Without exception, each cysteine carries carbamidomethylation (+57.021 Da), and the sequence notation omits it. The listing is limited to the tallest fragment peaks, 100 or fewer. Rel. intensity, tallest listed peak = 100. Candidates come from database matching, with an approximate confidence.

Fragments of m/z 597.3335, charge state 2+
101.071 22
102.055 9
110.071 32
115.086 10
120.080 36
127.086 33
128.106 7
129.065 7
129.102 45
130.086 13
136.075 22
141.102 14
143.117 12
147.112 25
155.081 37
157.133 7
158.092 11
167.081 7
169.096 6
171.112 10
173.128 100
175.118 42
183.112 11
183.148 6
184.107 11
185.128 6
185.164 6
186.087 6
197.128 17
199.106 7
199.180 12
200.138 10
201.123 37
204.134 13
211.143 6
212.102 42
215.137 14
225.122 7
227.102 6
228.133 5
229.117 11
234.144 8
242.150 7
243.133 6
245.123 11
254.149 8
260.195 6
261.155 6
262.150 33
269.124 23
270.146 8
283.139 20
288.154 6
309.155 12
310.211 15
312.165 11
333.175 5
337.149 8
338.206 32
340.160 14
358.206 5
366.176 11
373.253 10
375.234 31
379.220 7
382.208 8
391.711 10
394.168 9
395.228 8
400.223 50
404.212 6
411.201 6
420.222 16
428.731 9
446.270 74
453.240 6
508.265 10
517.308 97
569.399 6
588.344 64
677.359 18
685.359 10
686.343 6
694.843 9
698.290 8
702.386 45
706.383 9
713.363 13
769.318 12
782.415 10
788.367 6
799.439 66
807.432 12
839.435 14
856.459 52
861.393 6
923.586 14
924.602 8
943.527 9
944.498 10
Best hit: (-17.03)-QLLGPNAAALSR
How sure: 99%
Modified residues: cyclisation to pyroglutamate on the N-terminus | Cleavages seen: 10 of 11 | Neutral mass: 1192.652 Da | Residues the ladder does not order: Q1-L2
Ions assigned: imm. Q = 101.071, internal-GP-CO = 127.086, internal-LG-CO = 143.117, internal-GP = 155.081, internal-AL-CO = 157.133, y1-NH3 = 158.092, internal-LG = 171.112, internal-LS-CO = 173.128, y1 = 175.118, internal-LS-H2O = 183.112, internal-PN-CO = 184.107, internal-AL = 185.128, internal-NA = 186.087, a2 = 197.128, internal-LS = 201.123, internal-PN = 212.102, b2 = 225.122, y2-NH3 = 245.123, y2 = 262.150, internal-GPN = 269.124, internal-PNA = 283.139, a3 = 310.211, b3 = 338.206, internal-GPNA = 340.160, y3-NH3 = 358.206, y3 = 375.234, internal-LGPN = 382.208, y8-NH3(2+) = 391.711, b4 = 395.228, y8(2+) = 400.223, y9-NH3(2+) = 420.222, y9(2+) = 428.731, y4 = 446.270, y5 = 517.308, y6 = 588.344, b7 = 677.359, y7-NH3 = 685.359, y7 = 702.386, y8-NH3 = 782.415, y8 = 799.439, y9-NH3 = 839.435, y9 = 856.459

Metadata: The sample was prepared from Homo sapiens. Recorded for this sample: run type: fraction series; strain: HCCLM3; material: cells; health: hepatocellular carcinoma; method: Q Exactive, data-dependent LC-MS/MS. Ion dissociation was performed by HCD.